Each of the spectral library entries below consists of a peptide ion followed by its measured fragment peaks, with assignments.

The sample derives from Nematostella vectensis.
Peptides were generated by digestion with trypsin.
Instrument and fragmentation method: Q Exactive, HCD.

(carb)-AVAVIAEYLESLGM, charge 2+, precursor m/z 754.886
105.332 1
113.071 2
115.050 3 b1+
125.000 2
133.032 2
136.075 2 immonium Y
150.059 18 y1+
159.076 6
161.074 3
171.113 2 int(VA)
173.129 3 int(SL-CO)
184.074 100
186.124 3 a2+
194.896 2
201.123 2 int(SL)
207.080 19 y2+
214.119 38 b2+
243.133 3 int(LE)
249.158 2
282.625 2
285.156 70 b3+
356.233 2
364.149 3 int(AEY)
383.195 2
384.224 45 b4+
406.199 3 int(EYL)
497.309 19 b5+
522.798 2
568.343 16 b6+
576.297 2
655.265 2
697.387 13 b7+
825.742 2
860.453 3 b8+
Assignment confidence: 90%

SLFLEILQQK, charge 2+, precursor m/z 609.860
86.097 88 immonium L/I
87.056 7
97.933 6
101.071 6 immonium Q
102.055 5 immonium E
110.072 8
118.087 11
120.081 100 immonium F
129.102 38 y1-H2O+
130.065 9
130.086 5 y1-NH3+
132.081 8
136.076 13
143.118 10
147.113 9 y1+
159.092 88
169.098 7
171.113 9
173.129 83 a2+
183.112 4 b2-H2O+
187.086 6
199.180 6 int(IL-CO)
200.139 12
201.123 49 b2+
213.087 5
215.139 6 int(LE-CO)
227.175 6 int(IL)
233.165 28 int(LF-CO)
242.150 8 int(LQ)
243.133 9 int(LE)
257.125 4 int(QQ)
257.161 4 y2-H2O+
258.143 8 y2-NH3+
261.159 16 int(LF)
275.172 9 y2+
282.182 8
287.139 52
303.171 7
304.165 28
348.191 25 b3+
356.217 6 int(LEI)
363.202 7
381.248 5
385.219 10 y3-H2O+
386.203 13 y3-NH3+
390.199 8
403.231 10 y3+
438.270 5
484.277 4 int(EILQ)
503.287 4 int(LFLE)
516.315 19 y4+
551.353 4
590.323 4 b5+
625.355 5
629.398 18 y5+
638.362 7
740.427 5 y6-H2O+
758.441 32 y6+
800.461 5
801.466 7
871.523 19 y7+
913.554 9
914.545 13
1018.588 15 y8+
Assignment confidence: 99%

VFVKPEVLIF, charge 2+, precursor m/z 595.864
84.045 6 immonium E-H2O
84.081 6 immonium K-NH3
86.097 100 immonium L/I
91.055 1
101.071 3
102.055 6 immonium E
104.053 3
110.072 8
120.081 31 immonium F
129.102 13
130.050 2
130.086 3
133.043 2
136.076 15
143.118 2
146.063 2
147.076 2
147.113 4
157.097 4
159.092 2
166.086 17 y1+
169.134 3
173.092 1
173.128 6
174.059 2
182.081 2
183.149 5
185.165 3
187.144 9
197.129 2
199.180 4 int(LI-CO)
201.123 4 int(EV-CO)
211.143 2
215.139 4
219.149 7 a2+
223.108 2
227.103 1 int(PE)
227.175 2 int(LI)
228.170 3 int(VK)
229.119 2 int(EV)
230.077 2
233.164 2
247.144 8 b2+
256.166 2
279.170 7 y2+
317.218 2
326.171 5 int(PEV)
439.256 5 int(PEVL)
454.266 2 int(VKPE)
538.324 1
552.337 2 int(PEVLI)
567.349 5
592.273 3
646.334 2
666.416 2
675.367 2
700.402 2 b6+
705.366 2
799.471 9 b7+
813.488 1
820.387 3
912.555 11 b8+
921.436 2
943.498 1
Assignment confidence: 98%

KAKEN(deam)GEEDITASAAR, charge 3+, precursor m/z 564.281
127.087 3
129.102 46
130.050 4
130.086 8
136.075 3
145.097 10 int(TA-CO)
147.112 4
155.082 4 int(TA-H2O)
157.098 3
159.077 4 int(AS)
173.092 10 int(TA)
175.119 17 y1+
200.140 8 b2+
201.123 11
225.098 12
226.119 9
227.103 8
245.078 4 int(EN(deam))
253.857 3
272.172 4
279.654 3 y6-H2O++
283.141 3
317.195 4 y3+
387.196 3 y4-NH3+
391.680 3
398.167 4
404.225 48 y4+
426.733 10
444.209 7 b8++
461.767 3
470.229 22
475.262 63 y5+
484.202 3
493.209 14 b9-NH3++
497.319 8
501.723 49 b9++
505.741 3
532.286 4
535.756 9
542.292 17
544.265 14
552.252 8
552.602 3
552.934 3
558.274 10
576.310 100 y6+
613.283 4
689.392 13 y7+
714.342 8 b14-H2O++
733.326 3
744.360 10
758.367 6 b7+
781.861 3 y15++
803.300 3
804.418 13 y8+
825.371 3
839.389 4
852.459 7
874.338 4
887.412 4 b8+
985.422 3
1002.436 21 b9+
1115.529 4 b10+
1116.516 3
Assignment confidence: 90%